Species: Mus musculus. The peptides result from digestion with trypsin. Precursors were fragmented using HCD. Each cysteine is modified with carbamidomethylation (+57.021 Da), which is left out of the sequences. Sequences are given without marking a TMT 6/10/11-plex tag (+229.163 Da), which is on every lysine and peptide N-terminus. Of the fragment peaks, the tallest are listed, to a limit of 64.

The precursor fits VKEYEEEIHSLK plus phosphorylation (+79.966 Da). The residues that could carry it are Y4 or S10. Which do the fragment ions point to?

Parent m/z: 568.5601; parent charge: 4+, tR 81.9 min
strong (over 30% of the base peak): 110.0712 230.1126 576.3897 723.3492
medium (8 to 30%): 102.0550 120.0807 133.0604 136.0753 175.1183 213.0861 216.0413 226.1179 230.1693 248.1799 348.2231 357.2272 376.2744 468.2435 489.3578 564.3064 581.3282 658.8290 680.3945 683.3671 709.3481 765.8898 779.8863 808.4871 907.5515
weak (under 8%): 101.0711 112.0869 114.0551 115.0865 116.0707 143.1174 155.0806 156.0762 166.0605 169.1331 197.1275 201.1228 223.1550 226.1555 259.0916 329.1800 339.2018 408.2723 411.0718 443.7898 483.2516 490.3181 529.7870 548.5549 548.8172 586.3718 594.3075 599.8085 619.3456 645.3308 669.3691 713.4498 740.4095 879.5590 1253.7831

Y4 fits y(3) at 576.3897, b(6)++ at 658.8290 and b(7)++ at 723.3492; the alternative, S10, fails to. Modification site Y4, peptide VKEY(ph)EEEIHSLK.

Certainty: confident
Assignments:
110.0712  immonium H
723.3492  b(7)++
576.3897  y(3)
376.2744  y(1)
230.1693  tag ion
102.0550  immonium E
136.0753  immonium Y
489.3578  y(2)
658.8290  b(6)++
216.0413  immonium Y(ph)
779.8863  b(8)++
564.3064  precursor-NH3++++
357.2272  y(4)++
348.2231  y(4)-H2O++
594.3075  b(5)++
408.2723  b(3)++
201.1228  int(SL)
259.0916  int(EE)
713.4498  y(4)
529.7870  b(4)++